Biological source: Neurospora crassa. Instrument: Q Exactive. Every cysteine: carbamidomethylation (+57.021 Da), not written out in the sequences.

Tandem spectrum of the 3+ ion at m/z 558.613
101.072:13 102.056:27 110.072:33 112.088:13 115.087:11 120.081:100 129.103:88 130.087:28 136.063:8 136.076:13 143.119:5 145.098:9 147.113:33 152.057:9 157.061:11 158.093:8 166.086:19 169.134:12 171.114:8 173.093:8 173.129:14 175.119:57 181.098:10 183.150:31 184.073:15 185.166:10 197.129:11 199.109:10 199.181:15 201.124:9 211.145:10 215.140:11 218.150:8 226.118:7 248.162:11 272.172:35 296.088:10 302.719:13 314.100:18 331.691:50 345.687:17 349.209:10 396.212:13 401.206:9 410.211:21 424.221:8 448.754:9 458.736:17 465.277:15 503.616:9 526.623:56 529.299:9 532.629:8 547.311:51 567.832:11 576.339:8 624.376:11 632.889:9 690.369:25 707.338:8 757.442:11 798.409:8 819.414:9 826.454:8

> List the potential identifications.
- LDRVS(+79.97)HEPIPTTTK, 99%

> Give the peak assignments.
  129.103 y1-H2O
  547.311 y5
  110.072 imm(H)
  147.113 y1
  130.087 y1-NH3
  102.056 imm(E)
  690.369 b6-H3PO4
  410.211 b7-H3PO4++
  345.687 b6-H3PO4++
  458.736 b8-H3PO4++
  112.088 imm(R-NH3)
  248.162 y2
  757.442 y7
  349.209 y3
  201.124 a2
  819.414 b7-H3PO4
  529.299 y5-H2O
  401.206 internal PTTT

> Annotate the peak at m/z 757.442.
The signal at m/z 757.442 corresponds to y7, namely the last 7 residues (PIPTTTK), charge 1+.